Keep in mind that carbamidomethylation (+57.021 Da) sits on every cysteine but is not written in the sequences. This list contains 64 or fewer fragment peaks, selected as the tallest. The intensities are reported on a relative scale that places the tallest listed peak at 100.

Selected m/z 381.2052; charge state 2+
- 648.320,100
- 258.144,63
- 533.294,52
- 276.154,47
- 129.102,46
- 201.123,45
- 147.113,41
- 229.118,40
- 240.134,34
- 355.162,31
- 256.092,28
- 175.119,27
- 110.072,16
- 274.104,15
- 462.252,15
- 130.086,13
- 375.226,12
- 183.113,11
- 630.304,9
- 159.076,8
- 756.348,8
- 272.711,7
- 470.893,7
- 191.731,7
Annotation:
147.113,y1
276.154,y2
375.226,y3
462.252,y4
533.294,y5
648.320,y6
229.118,b2
129.102,y1-H2O
130.086,y1-NH3
258.144,y2-H2O
630.304,y6-H2O
201.123,a2
159.076,int(AS)
256.092,int(DAS-H2O)
274.104,int(DAS)
Peptide: IDASVEK [99%]
PTMs: none | Chemical formula: C32H56N8O13 | Calculated monoisotopic mass: 760.3967 Da | Matched intensity: 78% | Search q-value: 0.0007 | Source protein: Cubilin (CUBN, O60494) | Residues: 800-806 | Taxon: Homo sapiens | Precursor neutral mass: 760.396 Da

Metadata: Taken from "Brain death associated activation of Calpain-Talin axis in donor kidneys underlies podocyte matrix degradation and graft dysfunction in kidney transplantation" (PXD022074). Sample: Homo sapiens. Sample details: run type: fraction series; material: kidney cortex biopsy, pooled; fraction: gel slice 03. Peptides were generated by digestion with trypsin. The instrument in this experiment was Q Exactive HF.